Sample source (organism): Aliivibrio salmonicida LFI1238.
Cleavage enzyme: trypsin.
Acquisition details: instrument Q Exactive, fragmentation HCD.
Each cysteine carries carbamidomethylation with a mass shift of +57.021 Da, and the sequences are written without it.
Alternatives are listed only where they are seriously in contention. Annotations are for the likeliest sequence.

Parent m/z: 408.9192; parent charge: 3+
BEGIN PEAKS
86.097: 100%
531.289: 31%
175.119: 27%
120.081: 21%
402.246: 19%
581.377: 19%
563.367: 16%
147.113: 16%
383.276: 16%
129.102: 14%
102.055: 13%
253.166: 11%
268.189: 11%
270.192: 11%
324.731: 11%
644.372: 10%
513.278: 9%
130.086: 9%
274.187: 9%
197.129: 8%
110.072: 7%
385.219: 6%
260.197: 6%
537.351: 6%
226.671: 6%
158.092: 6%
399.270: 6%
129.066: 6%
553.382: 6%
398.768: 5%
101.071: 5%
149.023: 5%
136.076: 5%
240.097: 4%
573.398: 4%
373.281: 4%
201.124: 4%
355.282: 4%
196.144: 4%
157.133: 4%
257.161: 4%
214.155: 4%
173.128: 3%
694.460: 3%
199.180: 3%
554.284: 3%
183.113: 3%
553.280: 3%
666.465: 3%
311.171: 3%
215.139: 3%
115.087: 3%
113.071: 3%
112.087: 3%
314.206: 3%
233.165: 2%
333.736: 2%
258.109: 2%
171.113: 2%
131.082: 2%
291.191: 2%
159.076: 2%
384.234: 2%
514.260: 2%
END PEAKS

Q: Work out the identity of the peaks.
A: 175.119 = y(1)+, 274.187 = y(2)+, 402.246 = y(3)+, 531.289 = y(4)+, 644.372 = y(5)+, 270.192 = b(2)+, 383.276 = b(3)+, 581.377 = b(5)+, 291.191 = b(5)++, 694.460 = b(6)+, 158.092 = y(1)-NH3+, 257.161 = y(2)-NH3+, 384.234 = y(3)-H2O+, 385.219 = y(3)-NH3+, 513.278 = y(4)-H2O+, 514.260 = y(4)-NH3+, 253.166 = b(2)-NH3+, 563.367 = b(5)-H2O+, 355.282 = a(3)+, 553.382 = a(5)+, 666.465 = a(6)+, 197.129 = int(TL-H2O), 215.139 = int(TL), 240.097 = int(EQ-H2O), 258.109 = int(EQ), 86.097 = imm L/I, 101.071 = imm Q, 102.055 = imm E, 112.087 = imm R-NH3

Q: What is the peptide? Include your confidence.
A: LRLPTLEQVR (prob. 0.99)

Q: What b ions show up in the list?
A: b2, b3, b5 and b6.

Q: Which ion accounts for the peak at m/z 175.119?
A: Assignment for m/z 175.119: y(1)+, i.e. the last residue (R), charge 1+.